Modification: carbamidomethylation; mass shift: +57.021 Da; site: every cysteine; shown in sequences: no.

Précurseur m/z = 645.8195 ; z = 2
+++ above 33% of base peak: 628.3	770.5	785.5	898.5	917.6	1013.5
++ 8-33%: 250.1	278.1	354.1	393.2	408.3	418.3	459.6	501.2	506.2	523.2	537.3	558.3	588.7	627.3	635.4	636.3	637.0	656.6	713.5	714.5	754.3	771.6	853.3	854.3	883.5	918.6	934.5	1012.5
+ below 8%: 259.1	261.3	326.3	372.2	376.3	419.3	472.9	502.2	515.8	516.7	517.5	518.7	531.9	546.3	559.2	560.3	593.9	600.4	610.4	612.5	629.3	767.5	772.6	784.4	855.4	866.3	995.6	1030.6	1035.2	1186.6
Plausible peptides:
#1 NYDIELENFK(+6) 99%
Modifications: a heavy SILAC label on K10 | Chemical formula: C52[13C]6H85N13O20 | Calculated mass: 1289.6235 Da | Error: +0.7 ppm | Share of listed intensity explained: 34% | Cleavages seen: 4 of 9 | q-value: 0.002 | Protein's organism: Saccharomyces cerevisiae | Order taken from the database: E5-K10
Labelled peaks:
y6 785.5
y7 898.5
y8 1013.5
y9++ 588.7
b2 278.1
b4 506.2
y6-H2O 767.5
y8-H2O 995.6
a2 250.1
b3 or y6++ 393.2
precursor-H2O++ 637.0

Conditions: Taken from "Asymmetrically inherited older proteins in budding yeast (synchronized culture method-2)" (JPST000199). Source organism: Saccharomyces cerevisiae. Proteolysis was carried out with trypsin. Acquired on LTQ Orbitrap. Fragment masses are of low resolution, good to about 0.5 m/z.